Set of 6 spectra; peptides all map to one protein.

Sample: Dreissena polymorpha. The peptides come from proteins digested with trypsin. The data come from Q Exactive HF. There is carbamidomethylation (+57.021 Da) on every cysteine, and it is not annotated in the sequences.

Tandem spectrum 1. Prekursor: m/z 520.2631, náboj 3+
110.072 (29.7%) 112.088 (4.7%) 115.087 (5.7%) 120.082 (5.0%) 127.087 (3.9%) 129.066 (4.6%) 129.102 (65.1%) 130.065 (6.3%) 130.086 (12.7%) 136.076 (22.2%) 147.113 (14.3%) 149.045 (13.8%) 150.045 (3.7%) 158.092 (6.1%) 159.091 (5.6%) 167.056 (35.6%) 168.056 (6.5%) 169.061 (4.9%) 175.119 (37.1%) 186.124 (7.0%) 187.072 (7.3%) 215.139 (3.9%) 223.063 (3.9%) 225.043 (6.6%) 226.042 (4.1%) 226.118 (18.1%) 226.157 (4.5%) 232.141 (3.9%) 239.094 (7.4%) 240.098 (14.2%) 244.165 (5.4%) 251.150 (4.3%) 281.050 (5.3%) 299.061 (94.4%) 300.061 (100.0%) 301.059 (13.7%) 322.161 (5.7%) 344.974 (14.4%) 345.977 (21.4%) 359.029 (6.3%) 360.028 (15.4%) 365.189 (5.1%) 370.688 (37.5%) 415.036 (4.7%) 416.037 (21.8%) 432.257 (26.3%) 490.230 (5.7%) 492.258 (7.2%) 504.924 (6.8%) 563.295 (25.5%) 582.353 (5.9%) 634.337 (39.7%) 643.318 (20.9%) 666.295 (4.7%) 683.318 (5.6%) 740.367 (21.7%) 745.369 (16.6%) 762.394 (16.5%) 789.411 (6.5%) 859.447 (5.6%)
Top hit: QQGKGNSPQAMSLGR
Posterior probability: 99%
Annotation: 634.337 is y6, 175.119 is y1, 432.257 is y4, 563.295 is y5, 643.318 is y13-NH3(2+), 745.369 is y7-NH3, 762.394 is y7, 240.098 is b2-NH3, 158.092 is y1-NH3, 490.230 is b10-NH3(2+), 859.447 is y8, 683.318 is b7-NH3, 112.088 is immonium R-NH3, 232.141 is y2

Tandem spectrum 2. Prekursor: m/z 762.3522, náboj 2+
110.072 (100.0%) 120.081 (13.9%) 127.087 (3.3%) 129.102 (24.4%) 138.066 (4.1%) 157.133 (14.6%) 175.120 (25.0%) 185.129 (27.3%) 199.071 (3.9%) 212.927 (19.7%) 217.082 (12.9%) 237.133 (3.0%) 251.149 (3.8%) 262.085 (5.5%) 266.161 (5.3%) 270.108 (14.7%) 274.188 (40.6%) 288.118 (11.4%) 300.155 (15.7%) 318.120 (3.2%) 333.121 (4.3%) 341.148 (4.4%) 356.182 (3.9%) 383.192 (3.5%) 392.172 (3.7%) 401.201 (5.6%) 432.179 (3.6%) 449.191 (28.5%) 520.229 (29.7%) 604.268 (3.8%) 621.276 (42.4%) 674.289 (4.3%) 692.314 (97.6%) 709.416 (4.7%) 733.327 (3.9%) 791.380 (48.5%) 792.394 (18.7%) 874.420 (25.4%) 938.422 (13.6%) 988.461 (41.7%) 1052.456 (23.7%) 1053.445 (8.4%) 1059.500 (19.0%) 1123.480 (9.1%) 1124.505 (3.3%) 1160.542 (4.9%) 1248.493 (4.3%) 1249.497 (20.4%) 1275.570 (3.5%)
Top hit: LADTANM[Oxidation]VATAGGCR
Posterior probability: 99%
Annotation: 692.314 is y7, 791.380 is y8, 621.276 is y6, 988.461 is y10-CH4SO, 520.229 is y5, 449.191 is y4, 185.129 is b2, 874.420 is y9-CH4SO, 175.120 is y1, 1052.456 is y10, 1059.500 is y11-CH4SO, 300.155 is b3, 270.108 is internal-ADT-H2O, 157.133 is a2, 938.422 is y9, 217.082 is internal-DT, 288.118 is internal-ADT, 1123.480 is y11, 401.201 is b4, 262.085 is internal-NM[Oxidation], 1160.542 is y12-CH4SO, 333.121 is internal-ANM[Oxidation], 733.327 is b7, 199.071 is internal-DT-H2O, 604.268 is y12-NH3(2+), 392.172 is y3, 1275.570 is y13-CH4SO, 383.192 is b4-H2O, 318.120 is y2-NH3

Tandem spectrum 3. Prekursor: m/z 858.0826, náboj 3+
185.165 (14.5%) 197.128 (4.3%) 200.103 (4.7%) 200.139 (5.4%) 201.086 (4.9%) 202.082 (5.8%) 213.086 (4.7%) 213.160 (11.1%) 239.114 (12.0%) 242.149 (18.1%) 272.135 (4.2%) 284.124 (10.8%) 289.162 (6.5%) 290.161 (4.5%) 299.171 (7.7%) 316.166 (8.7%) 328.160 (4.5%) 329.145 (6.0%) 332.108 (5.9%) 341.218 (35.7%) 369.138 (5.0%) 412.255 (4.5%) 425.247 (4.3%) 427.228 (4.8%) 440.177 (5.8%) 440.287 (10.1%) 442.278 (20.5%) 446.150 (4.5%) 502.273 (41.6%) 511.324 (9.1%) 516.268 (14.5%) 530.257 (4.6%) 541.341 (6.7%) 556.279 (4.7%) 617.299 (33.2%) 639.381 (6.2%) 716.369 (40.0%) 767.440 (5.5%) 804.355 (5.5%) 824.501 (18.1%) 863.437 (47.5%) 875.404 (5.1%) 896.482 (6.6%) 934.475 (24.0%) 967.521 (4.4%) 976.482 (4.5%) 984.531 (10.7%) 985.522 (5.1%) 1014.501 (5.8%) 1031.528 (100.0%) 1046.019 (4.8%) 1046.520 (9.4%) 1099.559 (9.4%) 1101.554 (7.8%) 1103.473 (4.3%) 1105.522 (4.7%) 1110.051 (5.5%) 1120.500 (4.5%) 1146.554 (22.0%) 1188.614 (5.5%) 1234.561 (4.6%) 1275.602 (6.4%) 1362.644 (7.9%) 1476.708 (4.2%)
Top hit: VLQVAQQEAENSEDPAFVDNVNR
Posterior probability: 99%
Annotation: 1031.528 is y9, 863.437 is y7, 502.273 is y4, 716.369 is y6, 341.218 is b3, 617.299 is y5, 934.475 is y8, 1146.554 is y10, 242.149 is internal-LQ, 185.165 is a2, 516.268 is y9(2+), 213.160 is b2, 284.124 is internal-DPA, 440.287 is b4, 511.324 is b5, 316.166 is internal-PAF, 299.171 is internal-QVA, 896.482 is b8, 289.162 is y2, 1275.602 is y11, 639.381 is b6, 329.145 is internal-QEA, 332.108 is internal-SED, 1014.501 is y9-NH3, 202.082 is internal-NS, 767.440 is b7, 201.086 is internal-EA, 427.228 is internal-QVAQ, 200.103 is internal-AQ, 213.086 is internal-DP, 328.160 is internal-AQQ, 412.255 is internal-LQVA, 446.150 is internal-NSED, 967.521 is b9, 272.135 is y2-NH3

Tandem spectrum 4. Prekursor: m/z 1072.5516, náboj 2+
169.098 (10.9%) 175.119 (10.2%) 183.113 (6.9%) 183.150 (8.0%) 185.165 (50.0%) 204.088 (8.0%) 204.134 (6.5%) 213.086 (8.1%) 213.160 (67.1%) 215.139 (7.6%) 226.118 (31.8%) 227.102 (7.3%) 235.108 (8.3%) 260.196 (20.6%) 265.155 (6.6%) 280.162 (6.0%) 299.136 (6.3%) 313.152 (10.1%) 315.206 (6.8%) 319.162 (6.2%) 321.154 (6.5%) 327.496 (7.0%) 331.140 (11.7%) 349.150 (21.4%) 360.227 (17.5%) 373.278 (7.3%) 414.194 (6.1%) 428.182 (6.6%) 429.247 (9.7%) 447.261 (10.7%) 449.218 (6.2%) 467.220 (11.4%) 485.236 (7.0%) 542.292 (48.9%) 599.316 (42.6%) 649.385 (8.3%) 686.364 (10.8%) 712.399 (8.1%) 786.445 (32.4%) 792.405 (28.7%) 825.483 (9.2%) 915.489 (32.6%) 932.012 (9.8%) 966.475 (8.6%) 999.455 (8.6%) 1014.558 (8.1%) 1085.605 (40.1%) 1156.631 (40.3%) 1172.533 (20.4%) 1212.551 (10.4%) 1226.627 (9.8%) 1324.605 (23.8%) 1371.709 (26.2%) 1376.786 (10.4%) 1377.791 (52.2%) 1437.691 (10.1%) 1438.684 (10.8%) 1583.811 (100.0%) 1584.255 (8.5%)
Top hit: IVFSNPDSQAAVEHFELLK
Posterior probability: 99%
Annotation: 1583.811 is y14, 213.160 is b2, 185.165 is a2, 1156.631 is y10, 1085.605 is y9, 915.489 is y7, 786.445 is y6, 792.405 is y14(2+), 1371.709 is y12, 349.150 is internal-FSN, 260.196 is y2, 360.227 is b3, 331.140 is internal-FSN-H2O, 686.364 is y12(2+), 447.261 is b4, 429.247 is b4-H2O, 966.475 is y17(2+), 235.108 is internal-FS, 649.385 is y5, 1014.558 is y8, 213.086 is internal-PD, 373.278 is y3, 299.136 is internal-SNP

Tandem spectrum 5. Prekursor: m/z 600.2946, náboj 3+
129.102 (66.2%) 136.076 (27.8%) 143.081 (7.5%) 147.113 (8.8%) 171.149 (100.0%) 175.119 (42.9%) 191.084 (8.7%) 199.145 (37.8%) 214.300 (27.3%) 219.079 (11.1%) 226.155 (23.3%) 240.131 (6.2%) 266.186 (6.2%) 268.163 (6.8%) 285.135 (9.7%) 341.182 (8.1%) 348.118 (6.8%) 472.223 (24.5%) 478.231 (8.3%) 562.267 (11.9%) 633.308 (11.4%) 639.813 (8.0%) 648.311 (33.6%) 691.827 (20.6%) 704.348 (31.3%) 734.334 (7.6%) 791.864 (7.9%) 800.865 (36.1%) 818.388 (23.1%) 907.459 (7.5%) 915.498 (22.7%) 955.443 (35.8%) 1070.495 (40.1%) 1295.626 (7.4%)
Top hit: VVSMSPKDHNAASNWR
Posterior probability: 99%
Annotation: 171.149 is a2, 175.119 is y1, 1070.495 is y9, 199.145 is b2, 800.865 is y14(2+), 955.443 is y8, 648.311 is y11(2+), 704.348 is y6, 226.155 is internal-PK, 818.388 is y7, 691.827 is y12(2+), 562.267 is y4, 633.308 is y5, 219.079 is internal-SM, 191.084 is internal-SM-CO, 478.231 is y8(2+), 341.182 is internal-PKD, 639.813 is y11-NH3(2+), 791.864 is y14-H2O(2+), 143.081 is internal-AA, 1295.626 is y11, 268.163 is b3-H2O

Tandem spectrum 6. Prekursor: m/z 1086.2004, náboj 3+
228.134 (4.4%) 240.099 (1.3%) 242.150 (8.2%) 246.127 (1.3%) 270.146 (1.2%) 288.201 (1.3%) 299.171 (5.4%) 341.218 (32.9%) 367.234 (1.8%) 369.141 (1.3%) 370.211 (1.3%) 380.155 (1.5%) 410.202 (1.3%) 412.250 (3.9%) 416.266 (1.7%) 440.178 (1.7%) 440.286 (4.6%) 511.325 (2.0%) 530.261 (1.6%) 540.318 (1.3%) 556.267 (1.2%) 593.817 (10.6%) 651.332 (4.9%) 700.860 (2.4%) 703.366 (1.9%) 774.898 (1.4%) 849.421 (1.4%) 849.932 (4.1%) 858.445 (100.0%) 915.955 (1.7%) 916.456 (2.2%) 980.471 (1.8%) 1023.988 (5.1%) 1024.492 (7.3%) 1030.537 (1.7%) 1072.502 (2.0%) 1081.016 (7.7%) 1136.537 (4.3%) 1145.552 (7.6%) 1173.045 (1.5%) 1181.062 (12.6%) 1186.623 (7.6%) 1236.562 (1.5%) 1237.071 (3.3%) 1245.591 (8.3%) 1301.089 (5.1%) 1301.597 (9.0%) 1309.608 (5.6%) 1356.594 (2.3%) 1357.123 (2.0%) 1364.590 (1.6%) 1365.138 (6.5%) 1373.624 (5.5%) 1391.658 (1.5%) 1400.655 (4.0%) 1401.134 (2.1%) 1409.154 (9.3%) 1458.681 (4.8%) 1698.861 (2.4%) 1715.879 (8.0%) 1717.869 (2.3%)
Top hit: VLQVAQQEAENSEDPAFVDNVNRASEQLR
Posterior probability: 98%
Annotation: 858.445 is y15(2+), 341.218 is b3, 1181.062 is y21(2+), 593.817 is y10(2+), 1409.154 is y25(2+), 1301.597 is y23-NH3(2+)+i, 1245.591 is y22(2+), 242.150 is internal-LQ, 1715.879 is y15, 1081.016 is y19(2+), 1145.552 is y20(2+), 1186.623 is y10, 1024.492 is y18(2+)+i, 1365.138 is y24-NH3(2+), 1309.608 is y23(2+), 1373.624 is y24(2+), 299.171 is internal-QVA, 1023.988 is y18(2+), 1301.089 is y23-NH3(2+), 651.332 is y11(2+), 1458.681 is y26(2+), 440.286 is b4, 228.134 is internal-QV, 1136.537 is y20-H2O(2+), 849.932 is y15-NH3(2+), 1400.655 is y25-NH3(2+), 1237.071 is y22-NH3(2+), 700.860 is y12(2+), 1698.861 is y15-NH3, 916.456 is y16(2+)+i, 1072.502 is y19-NH3(2+), 511.325 is b5, 703.366 is y6, 980.471 is y17(2+), 416.266 is y3, 915.955 is y16(2+), 530.261 is internal-PAFVD, 1236.562 is y22-H2O(2+), 288.201 is y2

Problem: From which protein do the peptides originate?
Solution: Vinculin (DPMN_012852, A0A9D4N7T8).

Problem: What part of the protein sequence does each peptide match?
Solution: QQGKGNSPQAMSLGR (320-334), LADTANMVATAGGCR (513-527), IVFSNPDSQAAVEHFELLK (555-573), VLQVAQQEAENSEDPAFVDNVNR (637-659), VLQVAQQEAENSEDPAFVDNVNRASEQLR (637-665), VVSMSPKDHNAASNWR (677-692).

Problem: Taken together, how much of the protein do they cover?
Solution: The sequence coverage is 94 of 1009 residues, equal to 9%.